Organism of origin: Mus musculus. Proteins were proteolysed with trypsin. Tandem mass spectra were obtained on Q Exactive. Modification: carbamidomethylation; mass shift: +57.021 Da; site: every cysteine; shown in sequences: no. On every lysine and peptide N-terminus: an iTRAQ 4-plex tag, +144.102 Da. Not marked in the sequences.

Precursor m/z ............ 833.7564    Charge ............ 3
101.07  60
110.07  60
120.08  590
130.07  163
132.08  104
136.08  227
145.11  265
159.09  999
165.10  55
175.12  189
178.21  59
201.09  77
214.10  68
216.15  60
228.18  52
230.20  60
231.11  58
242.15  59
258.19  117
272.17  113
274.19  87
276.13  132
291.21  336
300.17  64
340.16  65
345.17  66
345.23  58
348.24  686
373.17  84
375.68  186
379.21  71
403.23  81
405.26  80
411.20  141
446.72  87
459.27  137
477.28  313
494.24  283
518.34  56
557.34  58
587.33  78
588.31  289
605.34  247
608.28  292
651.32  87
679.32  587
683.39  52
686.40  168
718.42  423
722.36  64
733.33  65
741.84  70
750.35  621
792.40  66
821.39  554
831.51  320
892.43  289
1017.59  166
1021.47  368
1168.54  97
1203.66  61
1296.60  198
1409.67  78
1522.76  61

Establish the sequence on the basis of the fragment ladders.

Neutral precursor mass: 2498.247 Da, from m/z 833.7564 at charge 3+.

Reading from the C-terminal end, the y series starts at water plus a proton (19.018):
y1 291.21: +272.19 = K(+144.10)
y2 348.24: +57.03 = G
y3 477.28: +129.04 = E
y4 605.34: +128.06 = Q
y5 718.42: +113.08 = L/I
y6 831.51: +113.09 = L/I
y7 1017.59: +186.08 = W
y8 1203.66: +186.07 = W
Subtract the last y ion from the whole peptide (MH+): 1295.59 = residues left unassigned

b series | from N-terminus | start H+ (1.007):
b1 216.15: +215.14 = A with the terminal +144.10
b2 379.21: +163.06 = Y
b3 494.24: +115.03 = D
b4 608.28: +114.04 = N
b5 679.32: +71.04 = A
b6 750.35: +71.03 = A
b7 821.39: +71.04 = A
b8 892.43: +71.04 = A
b9 1021.47: +129.04 = E
b10 1168.54: +147.07 = F
b11 1296.60: +128.06 = Q

Assigned peptide AYDNAAAAEFQWWLLQEGK, theoretical mass 2498.247 Da. Note that the steps do not separate L from I.

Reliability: 0.99
Fragment matches: 291.21 -> y1; 348.24 -> y2; 477.28 -> y3; 605.34 -> y4; 718.42 -> y5; 831.51 -> y6; 1017.59 -> y7; 1203.66 -> y8; 216.15 -> b1; 379.21 -> b2; 494.24 -> b3; 608.28 -> b4; 679.32 -> b5; 750.35 -> b6; 821.39 -> b7; 892.43 -> b8; 1021.47 -> b9; 1168.54 -> b10; 1296.60 -> b11; 274.19 -> y1-NH3; 459.27 -> y3-H2O; 587.33 -> y4-H2O; 588.31 -> y4-NH3; 733.33 -> b6-NH3; 651.32 -> a5; 722.36 -> a6; 201.09 -> internal AE; 242.15 -> internal LQ; 272.17 -> internal WL-CO; 276.13 -> internal FQ; 300.17 -> internal WL; 345.17 -> internal WW-CO; 373.17 -> internal WW; 101.07 -> Imm-Q; 120.08 -> Imm-F; 136.08 -> Imm-Y; 159.09 -> Imm-W; 145.11 -> whole tag